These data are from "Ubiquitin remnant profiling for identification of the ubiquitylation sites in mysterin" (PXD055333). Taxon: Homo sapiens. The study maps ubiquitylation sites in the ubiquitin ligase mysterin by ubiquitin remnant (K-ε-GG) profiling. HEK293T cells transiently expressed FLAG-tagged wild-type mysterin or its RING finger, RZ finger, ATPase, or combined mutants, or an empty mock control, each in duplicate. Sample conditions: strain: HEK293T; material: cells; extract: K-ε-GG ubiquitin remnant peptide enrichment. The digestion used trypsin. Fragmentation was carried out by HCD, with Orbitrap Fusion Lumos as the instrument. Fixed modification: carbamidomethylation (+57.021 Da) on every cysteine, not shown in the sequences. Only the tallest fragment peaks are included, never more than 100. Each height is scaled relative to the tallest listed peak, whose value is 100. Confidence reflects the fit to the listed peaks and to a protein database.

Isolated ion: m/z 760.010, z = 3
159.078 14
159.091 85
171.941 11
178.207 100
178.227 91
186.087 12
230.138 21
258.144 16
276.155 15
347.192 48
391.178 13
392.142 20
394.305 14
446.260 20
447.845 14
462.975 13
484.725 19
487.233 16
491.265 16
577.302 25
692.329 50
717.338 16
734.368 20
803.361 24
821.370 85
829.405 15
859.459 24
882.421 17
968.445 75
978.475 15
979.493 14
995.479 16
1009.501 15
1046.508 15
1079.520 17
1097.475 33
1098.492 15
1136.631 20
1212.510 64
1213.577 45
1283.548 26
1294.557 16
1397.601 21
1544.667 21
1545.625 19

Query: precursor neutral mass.
2277.008 Da. Working: subtract the proton mass 1.00728 from the m/z, then multiply by 3.

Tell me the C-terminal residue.
Lysine, i.e. K.

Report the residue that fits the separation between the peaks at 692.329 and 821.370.
The gap amounts to 129.041; the matching residue is glutamate (E) at residue mass 129.043.

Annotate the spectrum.
276.155 [y2 +EK] | 347.192 [y3 +A] | 446.260 [y4 +V] | 577.302 [y5 +M] | 692.329 [y6 +D] | 821.370 [y7 +E] | 968.445 [y8 +F] | 484.725 [y8²⁺] | 1097.475 [y9 +E] | 1212.510 [y10 +D] | 1283.548 [y11 +A] | 1397.601 [y12 +N] | 1544.667 [y13 +F] | 391.178 [b3 +WGF] | 734.368 [b5 +TK(+114.04)] | 995.479 [b7 +FN] | 258.144 [y2-H2O] | 803.361 [y7-H2O] | 717.338 [b5-NH3] | 186.087 [internal NA] | 491.265 [internal FTK(+114.04)] | 159.091 [imm. W]

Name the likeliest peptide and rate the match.
WGFTK(+114.04)FNADEFEDMVAEK
Est. probability: 99%

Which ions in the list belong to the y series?
y2, y3, y4, y5, y6, y7, y8, y9, y10, y11, y12 and y13.

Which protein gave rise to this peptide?
Large ribosomal subunit protein uL16 (RPL10, P27635), residues 171 to 188.

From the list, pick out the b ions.
b3, b5 and b7.

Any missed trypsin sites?
Zero.